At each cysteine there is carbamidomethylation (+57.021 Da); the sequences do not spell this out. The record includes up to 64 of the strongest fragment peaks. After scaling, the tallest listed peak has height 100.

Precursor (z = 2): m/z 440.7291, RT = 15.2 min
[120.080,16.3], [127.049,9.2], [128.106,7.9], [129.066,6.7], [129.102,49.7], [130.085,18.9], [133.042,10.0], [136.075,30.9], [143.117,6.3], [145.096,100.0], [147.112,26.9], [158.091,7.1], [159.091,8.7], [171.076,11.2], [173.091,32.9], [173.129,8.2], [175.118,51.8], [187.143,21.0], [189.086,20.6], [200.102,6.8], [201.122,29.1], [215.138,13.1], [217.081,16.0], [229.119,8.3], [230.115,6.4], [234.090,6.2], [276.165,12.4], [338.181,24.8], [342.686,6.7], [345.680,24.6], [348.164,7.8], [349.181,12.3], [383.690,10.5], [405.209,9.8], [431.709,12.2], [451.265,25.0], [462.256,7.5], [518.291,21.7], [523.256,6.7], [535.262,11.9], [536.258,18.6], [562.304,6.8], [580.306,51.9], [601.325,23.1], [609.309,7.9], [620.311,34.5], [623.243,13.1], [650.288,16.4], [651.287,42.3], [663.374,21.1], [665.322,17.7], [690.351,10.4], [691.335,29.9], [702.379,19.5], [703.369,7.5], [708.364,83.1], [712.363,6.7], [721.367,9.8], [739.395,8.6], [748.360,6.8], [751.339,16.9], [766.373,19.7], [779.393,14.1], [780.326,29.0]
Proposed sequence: TAQELYR (confidence 99%)
Modifications: none | Formula: C38H61N11O13 | Monoisotopic mass: 879.4450 Da | Precursor mass error: -1.6 ppm | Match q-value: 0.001 | Protein: RBR-type E3 ubiquitin transferase (ari-1.2, O01964) | Residues: 343-349 | Observed mass: 879.444 Da | Residues whose order the peaks leave open: T1-A2
Fragment ions:
| m/z | ion |
|---|---|
| 136.075 | imm Y |
| 145.096 | a2+ |
| 158.091 | y1-NH3+ |
| 173.091 | b2+ |
| 175.118 | y1+ |
| 338.181 | y2+ |
| 345.680 | y5-H2O++ |
| 451.265 | y3+ |
| 580.306 | y4+ |
| 690.351 | y5-H2O+ |
| 691.335 | y5-NH3+ |
| 708.364 | y5+ |

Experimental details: organism=Caenorhabditis elegans. Immunoprecipitation-mass spectrometry was used to identify protein components of PGL granules in heat-stressed Caenorhabditis elegans embryos. GFP::PGL-3 was pulled down with GFP-Trap beads from extracts of embryos grown at 26 °C and compared with a GFP-only control pull-down. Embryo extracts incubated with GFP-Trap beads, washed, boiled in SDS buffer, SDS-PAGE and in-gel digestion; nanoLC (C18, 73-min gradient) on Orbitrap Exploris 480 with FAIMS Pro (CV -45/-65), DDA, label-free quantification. Sample details: material: embryos; treatment: heat stress (26 °C); extract: GFP-Trap immunoprecipitation. enzyme=trypsin. Mass spectrometer: Orbitrap Exploris 480. Fragmentation method: HCD.